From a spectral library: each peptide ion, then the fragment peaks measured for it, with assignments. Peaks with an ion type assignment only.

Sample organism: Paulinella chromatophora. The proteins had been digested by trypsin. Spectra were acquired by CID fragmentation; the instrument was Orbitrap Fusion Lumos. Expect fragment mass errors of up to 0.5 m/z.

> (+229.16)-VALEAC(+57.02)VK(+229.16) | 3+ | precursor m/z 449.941
238.2 66 y2++
318.3 291 y3++
353.9 219 y4++
357.3 292 b5++
376.3 999 y1
377.3 99 y1 isotope
437.3 470 b6++
444.0 55 precursor-H2O+++
475.3 478 y2
476.2 77 y2 isotope
486.8 518 b7++
635.3 76 y3
636.4 24 y3 isotope
642.3 184 b4
643.2 28 b4 isotope
713.4 147 b5
714.4 37 b5 isotope
873.4 103 b6
874.3 23 b6 isotope
Conf.: near certain

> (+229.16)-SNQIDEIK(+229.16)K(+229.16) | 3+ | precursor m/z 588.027
367.2 35 y2++
376.3 84 y1
423.9 199 y3++
479.4 99 y4-H2O++
488.4 999 y4++
545.9 86 y5++
559.3 67 b3
582.2 266 precursor-H2O+++
602.7 33 y6++
672.4 40 b4
694.0 54 b8++
723.5 86 y8++
733.4 43 y2
787.4 497 b5
788.3 160 b5 isotope
916.3 76 b6
917.3 27 b6 isotope
Conf.: near certain

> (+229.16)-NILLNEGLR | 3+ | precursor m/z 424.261
285.7 999 b3++ or y5-H2O++
288.1 31 y2
294.8 415 y5++
342.4 526 b4++
345.2 393 y3
351.2 338 y6++
399.3 203 b5++
407.8 33 y7++
457.2 452 b2
463.8 255 b6++
474.3 156 y4
570.4 749 b3
571.4 259 b3 isotope
588.3 483 y5
589.3 144 y5 isotope
701.3 263 y6
702.3 119 y6 isotope
Conf.: near certain

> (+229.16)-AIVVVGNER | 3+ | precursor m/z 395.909
287.8 600 y5++
306.7 377 b4++
337.3 92 y6++
356.3 999 b5++
384.7 216 b6++
390.1 900 precursor-H2O+++
414.5 84 b2
418.3 102 y3
475.2 738 y4
513.4 262 b3
514.5 109 b3 isotope
574.3 303 y5
612.4 501 b4
613.5 122 b4 isotope
Conf.: very likely